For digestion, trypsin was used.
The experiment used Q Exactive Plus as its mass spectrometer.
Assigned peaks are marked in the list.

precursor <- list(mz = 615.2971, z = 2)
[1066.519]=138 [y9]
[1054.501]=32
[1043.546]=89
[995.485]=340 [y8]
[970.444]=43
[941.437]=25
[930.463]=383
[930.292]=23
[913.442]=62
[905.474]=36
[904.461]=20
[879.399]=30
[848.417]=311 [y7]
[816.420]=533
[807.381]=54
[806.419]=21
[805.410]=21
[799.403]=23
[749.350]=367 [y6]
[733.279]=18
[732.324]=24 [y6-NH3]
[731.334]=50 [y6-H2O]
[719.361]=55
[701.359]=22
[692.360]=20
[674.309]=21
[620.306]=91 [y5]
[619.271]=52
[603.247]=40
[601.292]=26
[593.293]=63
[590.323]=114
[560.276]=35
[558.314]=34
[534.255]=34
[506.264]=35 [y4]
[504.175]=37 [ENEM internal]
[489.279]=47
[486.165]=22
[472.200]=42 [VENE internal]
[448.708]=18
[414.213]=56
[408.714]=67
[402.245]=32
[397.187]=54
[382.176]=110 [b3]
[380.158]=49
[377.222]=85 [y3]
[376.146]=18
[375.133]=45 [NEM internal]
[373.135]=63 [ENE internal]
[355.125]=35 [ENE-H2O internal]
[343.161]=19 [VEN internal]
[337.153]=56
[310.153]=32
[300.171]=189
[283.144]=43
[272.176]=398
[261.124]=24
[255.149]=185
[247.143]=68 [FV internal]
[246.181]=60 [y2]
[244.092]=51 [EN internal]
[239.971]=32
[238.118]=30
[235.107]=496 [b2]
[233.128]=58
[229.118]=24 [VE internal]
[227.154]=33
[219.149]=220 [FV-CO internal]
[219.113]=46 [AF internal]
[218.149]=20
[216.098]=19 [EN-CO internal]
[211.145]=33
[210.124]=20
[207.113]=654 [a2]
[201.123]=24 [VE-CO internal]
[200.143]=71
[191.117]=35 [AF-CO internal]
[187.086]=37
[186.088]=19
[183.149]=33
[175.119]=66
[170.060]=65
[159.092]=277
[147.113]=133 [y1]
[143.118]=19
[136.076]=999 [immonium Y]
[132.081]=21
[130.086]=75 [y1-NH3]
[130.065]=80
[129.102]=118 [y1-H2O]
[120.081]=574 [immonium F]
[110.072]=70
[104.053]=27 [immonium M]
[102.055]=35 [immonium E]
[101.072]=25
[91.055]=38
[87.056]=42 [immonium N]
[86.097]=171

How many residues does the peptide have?
10 residues.

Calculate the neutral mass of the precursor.
That works out to 1228.580 Da: (m/z − 1.00728) × 2.

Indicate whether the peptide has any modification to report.
No, none to report.

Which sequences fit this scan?
YAFVENEMVK 99%